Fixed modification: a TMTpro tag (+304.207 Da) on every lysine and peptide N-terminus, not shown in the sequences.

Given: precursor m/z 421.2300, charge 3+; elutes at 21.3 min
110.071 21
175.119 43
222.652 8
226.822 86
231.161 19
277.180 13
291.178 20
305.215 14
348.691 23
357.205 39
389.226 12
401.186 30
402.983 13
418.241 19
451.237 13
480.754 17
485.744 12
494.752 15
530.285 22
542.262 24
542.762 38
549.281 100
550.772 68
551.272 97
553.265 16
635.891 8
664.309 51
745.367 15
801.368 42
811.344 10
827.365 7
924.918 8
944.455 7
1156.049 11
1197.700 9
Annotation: y1 = 175.119, y4 = 418.241, y5 = 549.281, y6 = 664.309, y7 = 801.368, y7^2 = 401.186, b1^2 = 231.161, b3^2 = 357.205, b5^2 = 451.237, b6^2 = 494.752, b2-17^2 = 291.178, b3-17^2 = 348.691, b6-18^2 = 485.744, Imm-H = 110.071, whole tag = 305.215
Proposed peptide: RHDMGSVR
Reliability: confident, 99%
Close rivals: none
Modified residues: only the fixed ones
Mass error: -0.0 ppm
Matched intensity: 49%
Bond coverage: 7 of 7
Neutral mass: 1260.668 Da
Stretches of unproven order: none

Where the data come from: Proteins were proteolysed with trypsin. Spectrometer: Orbitrap Fusion Lumos.